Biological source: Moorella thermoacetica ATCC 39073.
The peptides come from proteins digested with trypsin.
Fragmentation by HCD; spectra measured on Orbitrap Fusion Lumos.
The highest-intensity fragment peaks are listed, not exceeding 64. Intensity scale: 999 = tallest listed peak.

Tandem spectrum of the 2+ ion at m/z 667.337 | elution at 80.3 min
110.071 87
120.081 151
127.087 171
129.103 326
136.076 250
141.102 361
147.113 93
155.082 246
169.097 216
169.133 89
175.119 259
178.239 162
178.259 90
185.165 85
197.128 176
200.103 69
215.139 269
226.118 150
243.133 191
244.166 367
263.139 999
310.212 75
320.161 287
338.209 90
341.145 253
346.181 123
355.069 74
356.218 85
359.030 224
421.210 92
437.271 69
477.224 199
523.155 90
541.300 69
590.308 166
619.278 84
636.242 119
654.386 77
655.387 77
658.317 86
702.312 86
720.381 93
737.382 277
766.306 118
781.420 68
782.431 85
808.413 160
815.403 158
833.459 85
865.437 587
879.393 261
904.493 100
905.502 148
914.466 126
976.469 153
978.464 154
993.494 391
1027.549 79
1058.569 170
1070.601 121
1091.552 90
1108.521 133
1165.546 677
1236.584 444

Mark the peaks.
147.113 -> y1 +K; 244.166 -> y2 +P; 619.278 -> y5 +MED; 766.306 -> y6 +M(ox); 879.393 -> y7 +L; 978.464 -> y8 +V; 1091.552 -> y9 +L; 243.133 -> b2 +EL; 356.218 -> b3 +L; 129.103 -> y1-H2O; 702.312 -> y6-CH4SO; 914.466 -> y8-CH4SO; 1027.549 -> y9-CH4SO; 338.209 -> b3-H2O; 437.271 -> b4-H2O; 215.139 -> a2

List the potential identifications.
ELLVLM(ox)MEDPK 85%

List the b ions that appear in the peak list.
b2 and b3.

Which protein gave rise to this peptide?
Phosphate-specific transport system accessory protein PhoU (Moth_0115, Q2RM85), residues 182 to 192.

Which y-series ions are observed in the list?
y1, y2, y5, y6, y7, y8 and y9.